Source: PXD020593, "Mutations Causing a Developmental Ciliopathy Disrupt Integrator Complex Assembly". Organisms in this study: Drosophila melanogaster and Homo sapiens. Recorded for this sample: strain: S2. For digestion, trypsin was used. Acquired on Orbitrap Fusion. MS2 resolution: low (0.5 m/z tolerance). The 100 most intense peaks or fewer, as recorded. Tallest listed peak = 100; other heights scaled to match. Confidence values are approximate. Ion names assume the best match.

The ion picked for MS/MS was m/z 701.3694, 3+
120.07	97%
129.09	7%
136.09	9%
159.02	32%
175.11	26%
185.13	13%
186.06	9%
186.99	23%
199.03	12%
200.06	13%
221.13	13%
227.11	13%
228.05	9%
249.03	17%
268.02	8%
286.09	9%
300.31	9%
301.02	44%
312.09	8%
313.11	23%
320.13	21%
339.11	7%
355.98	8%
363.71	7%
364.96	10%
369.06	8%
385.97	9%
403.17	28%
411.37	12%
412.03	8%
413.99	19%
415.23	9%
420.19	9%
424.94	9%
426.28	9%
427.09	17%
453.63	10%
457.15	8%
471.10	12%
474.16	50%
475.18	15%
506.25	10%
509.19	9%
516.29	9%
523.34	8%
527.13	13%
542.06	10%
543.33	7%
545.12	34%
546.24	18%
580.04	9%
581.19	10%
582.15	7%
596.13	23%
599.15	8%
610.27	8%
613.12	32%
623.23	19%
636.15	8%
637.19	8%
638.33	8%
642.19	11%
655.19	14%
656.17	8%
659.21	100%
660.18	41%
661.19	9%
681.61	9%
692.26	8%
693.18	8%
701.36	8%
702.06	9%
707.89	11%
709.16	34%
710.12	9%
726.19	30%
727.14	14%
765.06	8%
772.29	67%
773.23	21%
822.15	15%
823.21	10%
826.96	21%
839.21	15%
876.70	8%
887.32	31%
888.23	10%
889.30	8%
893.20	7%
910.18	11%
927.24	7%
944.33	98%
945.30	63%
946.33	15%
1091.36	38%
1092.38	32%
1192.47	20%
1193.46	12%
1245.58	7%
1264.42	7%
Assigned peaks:
mz,ion
120.07,imm(F)
159.02,a2
175.11,y1
186.99,b2
301.02,b3
363.71,b7++
403.17,y3
413.99,b4
457.15,y4-NH3
474.16,y4
475.18,y4 13C
506.25,b10++
527.13,y5-H2O
542.06,b5
545.12,y5
596.13,b6-NH3
599.15,b12-H2O++
613.12,b6
642.19,y6-NH3
659.21,y6
660.18,y6 13C
726.19,b7
727.14,b7 13C
772.29,y7
773.23,y7 13C
887.32,y8
888.23,y8 13C
927.24,y9-NH3
944.33,y9
945.30,y9 13C
1091.36,y10
1092.38,y10 13C
1192.47,y11
1193.46,y11 13C
1245.58,y12-H2O
First choice: DANLQALIATFGDINAAVER 99%
Mods: none | Molecular formula: C91H148N26O31 | Monoisotopic mass: 2101.0804 Da | Precursor error: +2.8 ppm | Backbone bonds with an ion: 16 of 19 | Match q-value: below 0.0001 | Protein: Ubiquilin-like protein (Ubqn, Q9VWD9)